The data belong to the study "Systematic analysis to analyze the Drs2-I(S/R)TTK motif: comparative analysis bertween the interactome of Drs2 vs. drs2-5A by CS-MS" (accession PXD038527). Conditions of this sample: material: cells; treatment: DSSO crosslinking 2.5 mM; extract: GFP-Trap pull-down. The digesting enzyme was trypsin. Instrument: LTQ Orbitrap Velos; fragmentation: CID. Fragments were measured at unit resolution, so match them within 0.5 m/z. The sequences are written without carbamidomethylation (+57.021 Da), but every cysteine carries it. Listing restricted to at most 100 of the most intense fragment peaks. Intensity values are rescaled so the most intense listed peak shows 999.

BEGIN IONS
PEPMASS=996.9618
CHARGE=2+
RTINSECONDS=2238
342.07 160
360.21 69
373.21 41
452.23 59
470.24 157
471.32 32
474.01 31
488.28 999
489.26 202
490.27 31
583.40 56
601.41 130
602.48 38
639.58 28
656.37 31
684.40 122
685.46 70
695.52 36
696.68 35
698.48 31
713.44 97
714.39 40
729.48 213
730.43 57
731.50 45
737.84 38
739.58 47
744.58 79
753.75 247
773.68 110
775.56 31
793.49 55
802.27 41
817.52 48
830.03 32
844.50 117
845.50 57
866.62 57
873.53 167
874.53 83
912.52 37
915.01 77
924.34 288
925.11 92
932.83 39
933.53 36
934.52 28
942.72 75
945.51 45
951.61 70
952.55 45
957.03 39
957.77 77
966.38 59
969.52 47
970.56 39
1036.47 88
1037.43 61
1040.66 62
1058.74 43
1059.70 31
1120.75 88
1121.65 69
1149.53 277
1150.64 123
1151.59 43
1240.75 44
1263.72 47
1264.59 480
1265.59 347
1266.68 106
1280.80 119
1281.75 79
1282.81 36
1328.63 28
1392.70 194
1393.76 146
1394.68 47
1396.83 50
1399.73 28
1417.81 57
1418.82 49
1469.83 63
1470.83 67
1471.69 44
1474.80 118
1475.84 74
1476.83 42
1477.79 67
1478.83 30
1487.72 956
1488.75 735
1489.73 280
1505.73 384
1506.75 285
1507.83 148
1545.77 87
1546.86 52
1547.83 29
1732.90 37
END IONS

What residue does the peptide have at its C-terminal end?
Residue: lysine (K).

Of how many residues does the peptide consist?
Residue count: 17.

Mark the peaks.
488.28 = y4; 601.41 = y5 +I; 729.48 = y6 +K; 844.50 = y7 +D; 1120.75 = y9 +YI; 1280.80 = y10 +C; 1417.81 = y11 +H; 1474.80 = y12 +G; 1545.77 = y13 +A; 773.68 = y13^2; 830.03 = y14^2 +I; 713.44 = b7; 1036.47 = b9 +CY; 1149.53 = b10 +I; 1264.59 = b11 +D; 1392.70 = b12 +K; 1505.73 = b13 +I; 373.21 = y3-H2O; 583.40 = y5-H2O; 1263.72 = y10-NH3; 1399.73 = y11-H2O; 1487.72 = b13-H2O; 1477.79 = a13; 470.24 = y4-H2O or y8-H2O^2; 873.53 = y15^2 or b8; 489.26 = y4 isotope; 602.48 = y5 isotope; 714.39 = b7 isotope; 730.43 = y6 isotope; 1037.43 = b9 isotope; 1150.64 = b10 isotope; 1265.59 = b11 isotope; 1281.75 = y10 isotope; 1393.76 = b12 isotope; 1418.82 = y11 isotope; 1475.84 = y12 isotope; 1488.75 = b13-H2O isotope; 1506.75 = b13 isotope; 1546.86 = y13 isotope

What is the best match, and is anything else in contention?
* SCSIAGHCYIDKIPEDK, very high, 99%